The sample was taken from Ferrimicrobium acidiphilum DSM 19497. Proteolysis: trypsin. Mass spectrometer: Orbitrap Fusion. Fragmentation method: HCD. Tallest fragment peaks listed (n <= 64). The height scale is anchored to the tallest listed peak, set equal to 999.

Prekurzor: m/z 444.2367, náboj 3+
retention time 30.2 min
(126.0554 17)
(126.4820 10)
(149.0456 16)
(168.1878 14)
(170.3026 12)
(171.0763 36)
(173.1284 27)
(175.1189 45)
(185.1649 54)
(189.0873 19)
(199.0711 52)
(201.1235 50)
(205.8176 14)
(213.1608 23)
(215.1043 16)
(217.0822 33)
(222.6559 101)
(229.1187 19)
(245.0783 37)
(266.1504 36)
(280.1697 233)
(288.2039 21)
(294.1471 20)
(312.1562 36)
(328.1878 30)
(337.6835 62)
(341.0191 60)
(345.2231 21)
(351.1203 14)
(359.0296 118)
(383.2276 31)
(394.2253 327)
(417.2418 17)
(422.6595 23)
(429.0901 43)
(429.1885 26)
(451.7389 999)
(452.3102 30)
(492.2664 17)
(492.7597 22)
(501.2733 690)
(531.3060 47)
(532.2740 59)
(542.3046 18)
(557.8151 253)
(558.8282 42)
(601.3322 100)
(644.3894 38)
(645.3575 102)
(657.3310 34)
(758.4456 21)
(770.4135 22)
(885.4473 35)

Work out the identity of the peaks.
175.1189 = y1, 288.2039 = y2, 222.6559 = y3++, 280.1697 = y4++, 337.6835 = y5++, 394.2253 = y6++, 451.7389 = y7++, 501.2733 = y8++, 557.8151 = y9++, 601.3322 = y10++, 217.0822 = b2, 542.3046 = y4-NH3, 657.3310 = y5-NH3, 770.4135 = y6-NH3, 885.4473 = y7-NH3, 492.2664 = y8-H2O++, 492.7597 = y8-NH3++, 199.0711 = b2-H2O, 312.1562 = b3-H2O, 189.0873 = a2, 173.1284 = SL-CO internal, 185.1649 = LV-CO internal, 201.1235 = SL internal, 213.1608 = LV internal, 215.1043 = VD internal, 229.1187 = DL internal, 328.1878 = LVD internal

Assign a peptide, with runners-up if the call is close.
ESLVDLDDRIR
How sure: very high
Also possible: none

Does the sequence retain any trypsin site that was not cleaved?
1 left uncut: after R9.

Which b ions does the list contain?
b2.

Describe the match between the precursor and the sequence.
The mass error is -0.4 ppm, as the calculated m/z is 444.2369.